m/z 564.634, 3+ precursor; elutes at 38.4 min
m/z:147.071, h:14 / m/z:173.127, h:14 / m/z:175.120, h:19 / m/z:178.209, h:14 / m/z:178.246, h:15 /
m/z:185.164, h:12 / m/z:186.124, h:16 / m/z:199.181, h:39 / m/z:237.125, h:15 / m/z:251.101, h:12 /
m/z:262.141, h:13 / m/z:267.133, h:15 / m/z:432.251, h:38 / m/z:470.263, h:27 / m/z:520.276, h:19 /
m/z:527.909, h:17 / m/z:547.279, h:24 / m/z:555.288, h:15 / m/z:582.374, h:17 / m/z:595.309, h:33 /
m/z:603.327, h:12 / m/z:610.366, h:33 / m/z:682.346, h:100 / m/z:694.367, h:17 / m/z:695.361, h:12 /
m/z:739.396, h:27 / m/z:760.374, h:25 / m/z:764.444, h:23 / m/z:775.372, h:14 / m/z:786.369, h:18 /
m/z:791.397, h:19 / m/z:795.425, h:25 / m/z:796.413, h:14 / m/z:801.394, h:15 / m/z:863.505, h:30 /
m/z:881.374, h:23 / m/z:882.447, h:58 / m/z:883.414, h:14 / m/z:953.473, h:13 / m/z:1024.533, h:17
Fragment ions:
682.346: y6
882.447: y8
199.181: a2
432.251: y4
595.309: y5
470.263: b4
739.396: b7
795.425: y7
1024.533: y10
262.141: y2
251.101: int. SY
Best match: IINEPTAASLSYGLDK (prob. 0.99)
Modified residues: none | Chemical formula: C75H122N18O26 | Backbone bonds with an ion: 9 of 15 | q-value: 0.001 | Neutral mass: 1690.880 Da | Residues whose order the peaks leave open: I1-E4, P5-T6, G13-L14, D15-K16

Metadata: Source organism: Pyropia haitanensis. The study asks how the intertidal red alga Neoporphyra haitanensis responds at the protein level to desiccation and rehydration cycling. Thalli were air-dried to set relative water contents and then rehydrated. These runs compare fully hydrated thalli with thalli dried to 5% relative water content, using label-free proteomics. Conditions of this sample: material: thalli; treatment: desiccation to 5% relative water content. Protein digestion was performed with trypsin. Spectra from Orbitrap Fusion Lumos, fragmentation method HCD.